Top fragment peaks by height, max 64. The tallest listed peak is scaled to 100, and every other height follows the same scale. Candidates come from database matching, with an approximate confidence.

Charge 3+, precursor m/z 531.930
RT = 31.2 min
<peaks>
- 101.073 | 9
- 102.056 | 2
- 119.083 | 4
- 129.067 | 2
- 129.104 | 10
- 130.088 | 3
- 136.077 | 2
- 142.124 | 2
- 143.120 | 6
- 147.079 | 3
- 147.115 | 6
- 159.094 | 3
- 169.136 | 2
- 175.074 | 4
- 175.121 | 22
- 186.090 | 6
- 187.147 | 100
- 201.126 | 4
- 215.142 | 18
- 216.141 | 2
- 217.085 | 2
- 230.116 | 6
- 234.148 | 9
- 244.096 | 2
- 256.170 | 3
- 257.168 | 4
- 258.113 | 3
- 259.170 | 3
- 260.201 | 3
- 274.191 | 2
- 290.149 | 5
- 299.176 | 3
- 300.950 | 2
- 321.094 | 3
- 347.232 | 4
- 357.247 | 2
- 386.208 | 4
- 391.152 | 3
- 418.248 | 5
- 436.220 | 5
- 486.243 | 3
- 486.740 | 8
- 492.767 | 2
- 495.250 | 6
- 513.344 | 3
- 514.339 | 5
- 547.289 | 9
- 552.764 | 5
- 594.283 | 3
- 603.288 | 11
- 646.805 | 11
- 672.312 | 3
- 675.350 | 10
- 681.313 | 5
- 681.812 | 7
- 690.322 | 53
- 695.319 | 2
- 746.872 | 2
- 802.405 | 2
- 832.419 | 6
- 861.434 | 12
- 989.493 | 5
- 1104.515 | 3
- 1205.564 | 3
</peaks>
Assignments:
ion	m/z
y1+ +R	175.121
y2+ +D	290.149
y3+ +K	418.248
y4+ +E	547.289
y5+ +Q	675.350
y6+ +W	861.434
y7+ +Q	989.493
y7++	495.250
y8+ +D	1104.515
y8++	552.764
y9+ +T	1205.564
y9++	603.288
y10++ +S	646.805
y11++ +S	690.322
y12++ +L	746.872
b2+ +TL	215.142
y7-H2O++	486.243
y7-NH3++	486.740
y9-H2O++	594.283
y11-H2O++	681.313
y11-NH3++	681.812
a2+	187.147
int SS-CO	147.079
int SS	175.074
int LS	201.126
int TD	217.085
int QE-CO	230.116
int DQ	244.096
int QE	258.113
int QEK	386.208
int SSTD	391.152
Imm-Q	101.073
Imm-E	102.056
Imm-W	159.094
Possible peptides:
1) TLSSTDQWQEKDR | 99%
Calculated mass: 1592.7431 Da | Matched intensity: 76%

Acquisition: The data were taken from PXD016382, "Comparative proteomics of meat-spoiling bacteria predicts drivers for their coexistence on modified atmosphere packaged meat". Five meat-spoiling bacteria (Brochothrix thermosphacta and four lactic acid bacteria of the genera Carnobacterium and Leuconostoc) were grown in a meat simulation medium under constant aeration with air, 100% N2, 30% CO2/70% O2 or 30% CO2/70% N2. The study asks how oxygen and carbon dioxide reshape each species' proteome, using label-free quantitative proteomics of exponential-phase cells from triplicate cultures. Sample conditions: material: bacterial cells; medium: meat simulation medium; time: exponential growth phase. Proteins were proteolysed with trypsin. Acquisition: HCD on Q Exactive HF-X.